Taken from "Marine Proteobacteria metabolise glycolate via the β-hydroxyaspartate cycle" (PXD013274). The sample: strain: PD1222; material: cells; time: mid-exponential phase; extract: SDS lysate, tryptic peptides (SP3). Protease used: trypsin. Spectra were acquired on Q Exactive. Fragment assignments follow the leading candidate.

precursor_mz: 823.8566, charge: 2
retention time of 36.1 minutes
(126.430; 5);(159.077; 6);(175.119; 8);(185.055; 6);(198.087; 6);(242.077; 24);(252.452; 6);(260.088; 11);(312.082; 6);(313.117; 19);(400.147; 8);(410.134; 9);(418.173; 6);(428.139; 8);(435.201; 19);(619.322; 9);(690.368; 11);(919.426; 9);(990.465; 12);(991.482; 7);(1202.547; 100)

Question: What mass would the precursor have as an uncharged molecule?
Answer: The expression (m/z − 1.00728) × 2 evaluates to 1645.699 Da.

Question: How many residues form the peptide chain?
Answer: A total of 16 residues.

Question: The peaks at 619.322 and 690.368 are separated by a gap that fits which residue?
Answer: The two peaks differ by 71.046; this matches alanine (A), residue mass 71.037.

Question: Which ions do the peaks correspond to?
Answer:
1202.547: y11
242.077: b3-H2O
313.117: b4-H2O
435.201: y3
990.465: y9
260.088: b3
690.368: y6
619.322: y5
919.426: y8
175.119: y1
428.139: b5-NH3
418.173: y3-NH3
159.077: int. SA

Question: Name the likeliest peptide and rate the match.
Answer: DGSANPDANDAALMER
Reliability: very high, 99%
Competing matches: none found

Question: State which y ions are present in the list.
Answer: y1, y3, y5, y6, y8, y9 and y11.